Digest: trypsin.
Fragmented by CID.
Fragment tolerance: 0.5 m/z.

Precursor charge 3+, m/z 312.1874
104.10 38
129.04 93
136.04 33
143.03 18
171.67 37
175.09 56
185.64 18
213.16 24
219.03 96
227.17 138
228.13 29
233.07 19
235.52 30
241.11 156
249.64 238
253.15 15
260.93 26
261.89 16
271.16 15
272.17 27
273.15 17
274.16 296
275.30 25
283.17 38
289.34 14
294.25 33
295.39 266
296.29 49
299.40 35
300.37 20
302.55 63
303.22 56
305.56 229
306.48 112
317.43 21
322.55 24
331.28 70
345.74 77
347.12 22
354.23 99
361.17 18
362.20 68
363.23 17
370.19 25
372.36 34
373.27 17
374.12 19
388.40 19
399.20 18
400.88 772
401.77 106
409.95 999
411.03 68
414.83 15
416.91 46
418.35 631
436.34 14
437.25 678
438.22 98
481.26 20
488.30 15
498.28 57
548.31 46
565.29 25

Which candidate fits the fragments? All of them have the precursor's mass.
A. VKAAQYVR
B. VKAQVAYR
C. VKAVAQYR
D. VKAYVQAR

Option A: VKAAQYVR.

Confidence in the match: very high, 99%
Fragment annotation: 136.04 imm Y; 175.09 y1; 219.03 y3^2; 241.11 b5-NH3^2 or b5-H2O^2; 249.64 b5^2; 274.16 y2; 283.17 y4^2; 331.28 b6^2; 354.23 y6^2; 370.19 b4; 418.35 y7^2; 437.25 y3; 438.22 y3 iso1; 498.28 b5; 565.29 y4